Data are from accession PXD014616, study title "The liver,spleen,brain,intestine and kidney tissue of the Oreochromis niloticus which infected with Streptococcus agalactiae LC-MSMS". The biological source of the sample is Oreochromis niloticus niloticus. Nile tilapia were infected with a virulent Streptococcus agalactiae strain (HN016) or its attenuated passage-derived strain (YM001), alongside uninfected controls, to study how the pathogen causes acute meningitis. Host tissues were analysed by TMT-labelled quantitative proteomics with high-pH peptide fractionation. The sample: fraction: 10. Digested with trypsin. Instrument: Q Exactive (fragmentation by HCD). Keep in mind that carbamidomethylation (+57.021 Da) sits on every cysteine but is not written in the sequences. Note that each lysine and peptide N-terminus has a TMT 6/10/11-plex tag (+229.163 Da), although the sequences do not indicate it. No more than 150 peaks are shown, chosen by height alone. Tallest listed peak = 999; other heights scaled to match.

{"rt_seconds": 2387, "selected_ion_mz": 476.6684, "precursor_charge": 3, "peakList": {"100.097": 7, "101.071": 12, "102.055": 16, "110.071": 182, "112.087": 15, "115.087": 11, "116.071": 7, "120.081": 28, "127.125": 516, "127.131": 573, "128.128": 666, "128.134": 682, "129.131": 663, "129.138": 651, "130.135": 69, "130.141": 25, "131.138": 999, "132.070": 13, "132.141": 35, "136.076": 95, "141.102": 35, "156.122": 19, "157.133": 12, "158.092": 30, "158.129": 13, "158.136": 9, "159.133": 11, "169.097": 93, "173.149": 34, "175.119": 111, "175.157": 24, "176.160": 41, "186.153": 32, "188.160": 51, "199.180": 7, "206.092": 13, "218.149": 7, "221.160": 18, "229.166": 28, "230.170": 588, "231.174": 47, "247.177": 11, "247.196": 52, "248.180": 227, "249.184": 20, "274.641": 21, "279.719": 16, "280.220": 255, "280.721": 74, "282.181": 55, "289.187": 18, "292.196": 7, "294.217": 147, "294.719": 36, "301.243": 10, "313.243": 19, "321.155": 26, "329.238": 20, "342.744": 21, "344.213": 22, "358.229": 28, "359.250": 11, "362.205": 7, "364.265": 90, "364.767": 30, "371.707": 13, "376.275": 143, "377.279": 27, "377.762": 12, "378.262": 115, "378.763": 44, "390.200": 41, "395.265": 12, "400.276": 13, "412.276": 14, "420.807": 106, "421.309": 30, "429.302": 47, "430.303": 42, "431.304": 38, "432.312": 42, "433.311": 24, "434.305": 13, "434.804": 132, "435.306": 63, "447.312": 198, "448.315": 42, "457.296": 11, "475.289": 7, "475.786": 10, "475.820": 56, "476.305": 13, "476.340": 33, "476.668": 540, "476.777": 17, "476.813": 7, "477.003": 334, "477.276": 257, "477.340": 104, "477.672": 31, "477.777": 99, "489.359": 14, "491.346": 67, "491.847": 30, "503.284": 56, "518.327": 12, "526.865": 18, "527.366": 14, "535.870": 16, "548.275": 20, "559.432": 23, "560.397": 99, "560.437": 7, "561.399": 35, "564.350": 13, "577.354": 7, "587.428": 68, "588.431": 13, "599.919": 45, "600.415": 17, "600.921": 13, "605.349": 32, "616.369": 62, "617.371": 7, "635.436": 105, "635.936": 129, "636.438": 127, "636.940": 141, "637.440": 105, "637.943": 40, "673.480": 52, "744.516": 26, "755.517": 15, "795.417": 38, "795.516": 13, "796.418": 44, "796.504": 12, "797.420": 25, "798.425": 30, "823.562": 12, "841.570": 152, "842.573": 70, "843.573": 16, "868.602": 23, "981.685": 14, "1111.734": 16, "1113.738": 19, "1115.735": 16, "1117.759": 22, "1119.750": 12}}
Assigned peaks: {"376.28": "y1", "447.31": "y2", "560.40": "y3", "673.48": "y4", "744.52": "y5", "841.57": "y6", "587.43": "b1", "294.22": "b1 2+", "342.74": "b2 2+", "755.52": "b3", "378.26": "b3 2+", "868.60": "b4", "434.80": "b4 2+", "981.69": "b5", "491.35": "b5 2+", "526.87": "b6 2+", "359.25": "y1-NH3", "429.30": "y2-H2O", "559.43": "a1", "476.67": "precursor 3+", "282.18": "int. PAL", "395.27": "int. PALI", "230.17": "intact tag", "127.13": "tag reporter", "127.13": "tag reporter", "128.13": "tag reporter", "128.13": "tag reporter", "129.13": "tag reporter", "129.14": "tag reporter", "130.14": "tag reporter", "130.14": "tag reporter", "131.14": "tag reporter", "132.14": "tag reporter isotope", "231.17": "intact tag isotope", "294.72": "b1 2+ isotope", "377.28": "y1 isotope", "378.76": "b3 2+ isotope", "435.31": "b4 2+ isotope", "448.32": "y2 isotope", "477.00": "precursor 3+ isotope", "477.34": "precursor 3+ 2nd isotope", "477.67": "precursor 3+ 3rd isotope", "491.85": "b5 2+ isotope", "527.37": "b6 2+ isotope", "560.44": "a1 isotope", "561.40": "y3 isotope", "588.43": "b1 isotope", "842.57": "y6 isotope", "843.57": "y6 2nd isotope"}
Proposed peptides: {"KPALIAK": "55%", "KPAIIAK": "40%"}
Neutral mass: 1426.983 Da